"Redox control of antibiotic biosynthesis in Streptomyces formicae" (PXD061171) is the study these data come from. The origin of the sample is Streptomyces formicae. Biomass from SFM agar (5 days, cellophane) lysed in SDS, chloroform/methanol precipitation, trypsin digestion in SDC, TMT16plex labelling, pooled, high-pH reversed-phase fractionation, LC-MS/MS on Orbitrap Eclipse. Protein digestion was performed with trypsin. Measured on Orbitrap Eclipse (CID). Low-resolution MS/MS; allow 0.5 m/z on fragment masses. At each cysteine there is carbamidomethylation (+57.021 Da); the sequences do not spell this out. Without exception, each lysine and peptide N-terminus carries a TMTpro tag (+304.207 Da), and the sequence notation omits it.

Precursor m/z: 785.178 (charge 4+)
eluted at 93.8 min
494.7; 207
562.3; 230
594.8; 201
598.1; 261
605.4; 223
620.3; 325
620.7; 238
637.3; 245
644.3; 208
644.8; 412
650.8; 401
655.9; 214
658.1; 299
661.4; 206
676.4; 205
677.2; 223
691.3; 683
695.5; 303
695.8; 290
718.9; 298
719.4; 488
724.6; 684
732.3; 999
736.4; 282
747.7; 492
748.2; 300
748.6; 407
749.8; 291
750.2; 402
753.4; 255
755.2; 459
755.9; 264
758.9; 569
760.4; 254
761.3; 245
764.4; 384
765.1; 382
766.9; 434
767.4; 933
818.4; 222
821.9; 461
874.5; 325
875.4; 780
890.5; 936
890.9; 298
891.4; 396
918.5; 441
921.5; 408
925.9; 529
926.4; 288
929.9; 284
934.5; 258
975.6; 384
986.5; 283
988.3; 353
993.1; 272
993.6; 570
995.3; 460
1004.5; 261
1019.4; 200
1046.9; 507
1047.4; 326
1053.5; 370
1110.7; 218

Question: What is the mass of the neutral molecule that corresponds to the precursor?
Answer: The calculation (m/z − 1.00728) × 4 returns 3136.683 Da.

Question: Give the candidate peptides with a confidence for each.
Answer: AADVVDLAEVAHDVQFVNFREGK, very high

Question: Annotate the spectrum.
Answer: 562.3 b3; 637.3 y3; 661.4 b4; 755.2 y17³⁺; 760.4 b5; 821.9 y11²⁺; 875.4 b6; 890.5 y12²⁺; 925.9 y13²⁺; 975.6 y14²⁺; 993.1 b16²⁺

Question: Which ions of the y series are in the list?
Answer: y3, y11, y12, y13, y14 and y17.

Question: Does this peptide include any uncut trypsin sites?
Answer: n = 1; after R20.

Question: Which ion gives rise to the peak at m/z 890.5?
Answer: m/z 890.5 is y12²⁺: the last 12 residues (HDVQFVNFREGK), charge 2+.

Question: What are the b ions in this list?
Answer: b3, b4, b5, b6 and b16.